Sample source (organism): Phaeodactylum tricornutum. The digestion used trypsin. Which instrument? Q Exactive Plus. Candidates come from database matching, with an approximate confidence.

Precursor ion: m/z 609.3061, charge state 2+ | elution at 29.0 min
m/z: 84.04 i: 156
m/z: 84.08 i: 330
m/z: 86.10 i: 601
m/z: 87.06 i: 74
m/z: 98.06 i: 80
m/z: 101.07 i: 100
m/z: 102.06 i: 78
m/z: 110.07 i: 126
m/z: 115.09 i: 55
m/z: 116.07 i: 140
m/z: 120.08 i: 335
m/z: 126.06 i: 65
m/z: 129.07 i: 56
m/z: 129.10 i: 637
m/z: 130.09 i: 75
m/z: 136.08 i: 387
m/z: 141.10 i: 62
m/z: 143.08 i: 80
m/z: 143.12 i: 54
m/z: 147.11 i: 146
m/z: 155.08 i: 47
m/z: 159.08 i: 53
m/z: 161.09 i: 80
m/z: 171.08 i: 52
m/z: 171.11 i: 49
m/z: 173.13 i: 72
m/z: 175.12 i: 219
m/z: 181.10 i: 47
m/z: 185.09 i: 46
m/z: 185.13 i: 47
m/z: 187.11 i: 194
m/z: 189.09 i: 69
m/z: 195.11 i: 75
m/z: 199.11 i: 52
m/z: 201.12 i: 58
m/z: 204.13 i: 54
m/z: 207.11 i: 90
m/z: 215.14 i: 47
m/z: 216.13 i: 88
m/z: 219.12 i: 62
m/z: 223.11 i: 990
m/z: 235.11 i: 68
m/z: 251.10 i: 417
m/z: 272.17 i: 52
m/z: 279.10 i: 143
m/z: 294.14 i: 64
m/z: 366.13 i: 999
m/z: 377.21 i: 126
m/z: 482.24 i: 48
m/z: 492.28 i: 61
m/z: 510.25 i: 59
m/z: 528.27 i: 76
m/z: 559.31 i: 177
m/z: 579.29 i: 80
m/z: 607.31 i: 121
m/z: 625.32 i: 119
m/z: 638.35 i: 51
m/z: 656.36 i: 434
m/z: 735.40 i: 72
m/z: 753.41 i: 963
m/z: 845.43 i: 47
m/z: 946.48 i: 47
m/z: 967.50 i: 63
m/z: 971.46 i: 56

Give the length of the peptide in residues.
Peptide length = 11 residues.

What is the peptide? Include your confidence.
SYDVPPPTVDK (secure, 99%)

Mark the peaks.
{"y1": 147.11, "y5": 559.31, "y6": 656.36, "y7": 753.41, "y7²⁺": 377.21, "y9": 967.50, "b2": 251.10, "b3": 366.13, "y1-H2O": 129.10, "y1-NH3": 130.09, "y6-H2O": 638.35, "y7-H2O": 735.40, "a2": 223.11, "int. PT-CO": 171.11, "int. TV-CO": 173.13, "int. PT-H2O": 181.10, "int. PP": 195.11, "int. PT": 199.11, "int. TV": 201.12, "int. YD": 279.10, "int. PPTVD": 510.25, "int. PPPTVD": 607.31, "immonium K-NH3": 84.08, "immonium Y": 136.08}

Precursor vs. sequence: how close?
Since the calculated m/z is 609.3061, the error works out to +0.1 ppm.

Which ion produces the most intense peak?
At m/z 366.13 the ion is b3, which denotes the first 3 residues (SYD), charge 1+.

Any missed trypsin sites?
None.